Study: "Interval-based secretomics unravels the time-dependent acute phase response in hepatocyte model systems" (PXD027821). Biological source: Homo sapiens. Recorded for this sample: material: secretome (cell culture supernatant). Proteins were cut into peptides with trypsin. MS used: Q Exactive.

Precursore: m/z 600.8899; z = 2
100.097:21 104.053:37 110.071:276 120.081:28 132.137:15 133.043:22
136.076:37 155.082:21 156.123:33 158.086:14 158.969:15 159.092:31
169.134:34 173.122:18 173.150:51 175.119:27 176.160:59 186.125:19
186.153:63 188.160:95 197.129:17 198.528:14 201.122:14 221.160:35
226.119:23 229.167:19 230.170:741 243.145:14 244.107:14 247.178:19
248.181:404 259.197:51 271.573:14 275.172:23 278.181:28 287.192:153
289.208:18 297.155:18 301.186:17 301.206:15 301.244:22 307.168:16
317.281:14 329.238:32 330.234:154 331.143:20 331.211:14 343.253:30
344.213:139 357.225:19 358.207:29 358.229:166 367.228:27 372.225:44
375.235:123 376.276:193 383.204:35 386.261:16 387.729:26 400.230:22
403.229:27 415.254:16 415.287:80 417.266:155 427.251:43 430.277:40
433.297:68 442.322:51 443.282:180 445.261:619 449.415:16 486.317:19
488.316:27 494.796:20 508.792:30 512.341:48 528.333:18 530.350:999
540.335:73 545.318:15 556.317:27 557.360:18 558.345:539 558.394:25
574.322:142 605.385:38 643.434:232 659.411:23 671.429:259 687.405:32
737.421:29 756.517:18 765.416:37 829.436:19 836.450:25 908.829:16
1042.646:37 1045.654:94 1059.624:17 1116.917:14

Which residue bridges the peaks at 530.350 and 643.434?
Here the gap is 113.084, a match for leucine or isoleucine (L/I) with its residue mass of 113.084.

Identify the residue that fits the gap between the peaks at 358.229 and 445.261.
For a gap of 87.032, the match is serine (S), with residue mass 87.032.

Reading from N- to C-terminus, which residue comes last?
K = lysine.

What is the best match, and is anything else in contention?
[TMT6plex]-GASLLPGK[TMT6plex]
Est. probability: 0.99
Other candidates: nothing close

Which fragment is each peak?
y3+	530.350
intact tag	230.170
b3+	445.261
b4+	558.345
b5+	671.429
y4+	643.434
y1+	376.276
b2+	358.229
a3+	417.266
a2+	330.234
b1+	287.192
y2-H2O+	415.287
b4-H2O+	540.335
y2+	433.297
a1+	259.197
y3-H2O+	512.341
b3-H2O+	427.251
PG internal	155.082
y5+	756.517
SL internal	201.122

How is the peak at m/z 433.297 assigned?
That peak, m/z 433.297, is y2+: the last 2 residues (GK), charge 1+.

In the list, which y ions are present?
y1, y2, y3, y4 and y5.